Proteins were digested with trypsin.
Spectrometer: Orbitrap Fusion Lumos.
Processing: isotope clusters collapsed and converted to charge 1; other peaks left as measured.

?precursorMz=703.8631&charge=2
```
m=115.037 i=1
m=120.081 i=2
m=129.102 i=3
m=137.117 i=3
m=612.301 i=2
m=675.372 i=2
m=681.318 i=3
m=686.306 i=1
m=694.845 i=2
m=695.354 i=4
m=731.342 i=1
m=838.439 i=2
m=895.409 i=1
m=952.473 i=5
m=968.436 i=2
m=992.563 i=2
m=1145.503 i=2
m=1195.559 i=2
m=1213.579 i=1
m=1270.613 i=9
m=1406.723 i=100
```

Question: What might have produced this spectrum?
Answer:
  K[Label:13C(6)15N(2)]GNFNYIEFTR[Label:13C(6)15N(4)] | 0.99

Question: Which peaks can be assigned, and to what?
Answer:
y5 675.37
y6 838.44
y7 952.47
y9 1213.58
y10 1270.61
y9-H2O 1195.56
parent-H2O^2 694.85
parent-NH3^2 695.35
parent 1406.72
imm F 120.08

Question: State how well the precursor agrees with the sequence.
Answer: The expected m/z is 703.8627, making the error +0.5 ppm.